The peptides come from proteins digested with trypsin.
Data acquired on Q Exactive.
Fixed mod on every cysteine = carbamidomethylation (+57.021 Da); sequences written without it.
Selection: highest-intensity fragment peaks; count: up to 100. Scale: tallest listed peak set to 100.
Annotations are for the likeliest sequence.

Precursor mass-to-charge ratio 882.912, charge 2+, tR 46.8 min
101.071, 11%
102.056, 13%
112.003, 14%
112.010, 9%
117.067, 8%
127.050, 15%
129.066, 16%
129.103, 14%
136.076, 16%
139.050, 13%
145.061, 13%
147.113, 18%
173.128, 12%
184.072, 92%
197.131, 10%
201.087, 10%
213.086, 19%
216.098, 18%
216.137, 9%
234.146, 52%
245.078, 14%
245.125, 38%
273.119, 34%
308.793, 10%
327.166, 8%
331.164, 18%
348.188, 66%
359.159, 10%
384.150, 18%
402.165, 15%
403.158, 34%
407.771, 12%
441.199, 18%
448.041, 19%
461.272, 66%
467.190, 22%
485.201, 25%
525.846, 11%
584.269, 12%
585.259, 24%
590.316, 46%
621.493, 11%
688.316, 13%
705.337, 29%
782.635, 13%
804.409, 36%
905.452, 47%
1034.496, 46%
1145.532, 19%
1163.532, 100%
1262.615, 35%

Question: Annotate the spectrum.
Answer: 147.113 y1 +K | 234.146 y2 +S | 348.188 y3 +N | 461.272 y4 +L | 590.316 y5 +E | 705.337 y6 +D | 804.409 y7 +V | 905.452 y8 +T | 1034.496 y9 +E | 1163.532 y10 +E | 1262.615 y11 +V | 145.061 b2 +GS | 273.119 b4 +GA | 402.165 b5 +E | 129.103 y1-H2O | 216.137 y2-H2O | 331.164 y3-NH3 | 688.316 y6-NH3 | 1145.532 y10-H2O | 127.050 b2-H2O | 184.072 b3-H2O | 384.150 b5-H2O | 485.201 b6-H2O | 584.269 b7-H2O | 117.067 a2 | 245.125 a4 | 101.071 int GA-CO | 129.066 int GA | 201.087 int AE | 216.098 int SGA | 245.078 int DE | 359.159 int GAET | 102.056 imm(E)

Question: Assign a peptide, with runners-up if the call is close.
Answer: GSGAETVEETVDELNSK
Match confidence: almost certain
Not ruled out: none in contention